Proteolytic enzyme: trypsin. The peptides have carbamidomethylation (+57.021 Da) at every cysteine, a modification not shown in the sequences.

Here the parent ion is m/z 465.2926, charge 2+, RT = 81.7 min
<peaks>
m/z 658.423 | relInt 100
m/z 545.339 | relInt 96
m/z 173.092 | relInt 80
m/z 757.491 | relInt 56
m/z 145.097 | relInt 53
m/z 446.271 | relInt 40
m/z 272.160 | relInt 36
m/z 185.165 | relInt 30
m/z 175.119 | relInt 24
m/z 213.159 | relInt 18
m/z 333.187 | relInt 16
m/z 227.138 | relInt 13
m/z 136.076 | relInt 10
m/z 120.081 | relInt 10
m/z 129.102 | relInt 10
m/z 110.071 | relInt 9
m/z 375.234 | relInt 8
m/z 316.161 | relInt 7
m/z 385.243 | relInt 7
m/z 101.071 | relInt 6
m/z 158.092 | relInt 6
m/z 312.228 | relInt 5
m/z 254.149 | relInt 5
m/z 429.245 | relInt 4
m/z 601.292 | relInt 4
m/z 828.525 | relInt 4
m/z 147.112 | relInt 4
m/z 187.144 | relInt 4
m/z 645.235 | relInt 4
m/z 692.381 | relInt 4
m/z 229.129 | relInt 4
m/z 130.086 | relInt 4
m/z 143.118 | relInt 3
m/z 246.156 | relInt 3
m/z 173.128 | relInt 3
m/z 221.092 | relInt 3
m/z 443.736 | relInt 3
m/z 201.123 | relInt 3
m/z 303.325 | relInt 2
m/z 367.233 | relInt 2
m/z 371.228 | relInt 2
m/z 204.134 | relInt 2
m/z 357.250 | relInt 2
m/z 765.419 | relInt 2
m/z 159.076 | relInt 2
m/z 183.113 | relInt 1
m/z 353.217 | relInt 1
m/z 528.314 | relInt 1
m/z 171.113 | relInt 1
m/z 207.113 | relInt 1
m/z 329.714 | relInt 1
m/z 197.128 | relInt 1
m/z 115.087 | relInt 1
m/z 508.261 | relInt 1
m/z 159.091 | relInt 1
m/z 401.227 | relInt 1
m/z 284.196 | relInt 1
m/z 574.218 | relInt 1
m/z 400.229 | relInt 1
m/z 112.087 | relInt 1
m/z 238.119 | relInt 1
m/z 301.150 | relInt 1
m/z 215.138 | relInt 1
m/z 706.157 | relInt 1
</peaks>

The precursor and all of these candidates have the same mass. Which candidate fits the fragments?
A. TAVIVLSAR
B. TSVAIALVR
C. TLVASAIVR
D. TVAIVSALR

A
The b and y ions that match come to 12 for A, 2 for B, 5 for C and 9 for D.

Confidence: very strong, 99%
Fragment matches:
  175.119 y1
  246.156 y2
  333.187 y3
  446.271 y4
  545.339 y5
  658.423 y6
  329.714 y6^2+
  757.491 y7
  828.525 y8
  173.092 b2
  272.160 b3
  385.243 b4
  158.092 y1-17
  229.129 y2-17
  316.161 y3-17
  429.245 y4-17
  528.314 y5-17
  254.149 b3-18
  367.233 b4-18
  145.097 a2
  357.250 a4
  143.118 int(AV-28)
  159.076 int(SA)
  171.113 int(AV)
  173.128 int(LS-28)
  183.113 int(LS-18)
  185.165 int(VI-28)
  201.123 int(LS)
  213.159 int(VI)
  284.196 int(AVI)
  312.228 int(VIV)
  371.228 int(VLSA)
  112.087 R-17 immonium